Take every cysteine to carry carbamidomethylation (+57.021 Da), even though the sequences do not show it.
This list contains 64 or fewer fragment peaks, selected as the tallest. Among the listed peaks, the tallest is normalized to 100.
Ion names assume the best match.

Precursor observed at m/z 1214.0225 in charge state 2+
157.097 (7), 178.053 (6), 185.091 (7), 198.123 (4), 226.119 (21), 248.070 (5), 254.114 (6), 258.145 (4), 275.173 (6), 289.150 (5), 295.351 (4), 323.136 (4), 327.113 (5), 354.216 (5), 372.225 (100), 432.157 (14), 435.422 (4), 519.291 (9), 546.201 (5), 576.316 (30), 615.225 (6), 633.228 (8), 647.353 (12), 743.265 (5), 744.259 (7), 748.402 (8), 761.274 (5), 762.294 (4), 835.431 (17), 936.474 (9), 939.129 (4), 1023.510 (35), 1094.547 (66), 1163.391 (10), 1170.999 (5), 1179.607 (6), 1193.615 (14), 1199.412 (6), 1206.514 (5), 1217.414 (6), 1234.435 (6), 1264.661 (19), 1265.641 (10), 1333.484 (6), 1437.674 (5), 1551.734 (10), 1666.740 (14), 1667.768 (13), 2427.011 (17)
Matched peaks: y2 +QK 275.17; y3 +P 372.23; y4 +F 519.29; y5 +G 576.32; y6 +A 647.35; y7 +T 748.40; y8 +S 835.43; y9 +T 936.47; y10 +S 1023.51; y11 +A 1094.55; y12 +V 1193.62; y13 +A 1264.66; y16 +S[+27.9949]GD 1551.73; y17 +D 1666.74; b2 +SP 185.09; b4 +SC 432.16; b6 +SN 633.23; b7 +Q 761.27; b11 1163.39; b12 +A 1234.44; b13 +V 1333.48; y2-NH3 258.15; y3-H2O 354.22; b3-H2O 254.11; b6-H2O 615.23; b7-H2O 743.27; b7-NH3 744.26; b12-NH3 1217.41; a2 157.10; internal PQ-CO 198.12; internal PQ 226.12; internal SC 248.07; internal PSCSN 546.20
Proposed peptides: {"SPSCSNQDS[+27.9949]GDAVASTSTAGFPQK": "85%"}
Mods: formylation on S9
Explained intensity: 82%
Backbone bonds with an ion: 17 of 23
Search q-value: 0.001
Source protein: Melanoma-associated antigen B4 (Mageb4, A2A9R3)
Species: Mus musculus
Precursor neutral mass: 2426.030 Da

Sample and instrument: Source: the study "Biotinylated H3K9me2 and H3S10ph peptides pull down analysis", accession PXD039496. Derived from Mus musculus. Sample conditions: strain: EGFP-SSC cell line; material: spermatogonial stem cell lysate; treatment: H3K9me2 peptide bait; time: 48 h differentiation co-culture; extract: biotin-streptavidin peptide pull-down, on-bead digest. The peptides result from digestion with trypsin. Recorded on Orbitrap Fusion Lumos. Fragment m/z values are singly charged equivalents where a charge could be assigned, and as recorded otherwise.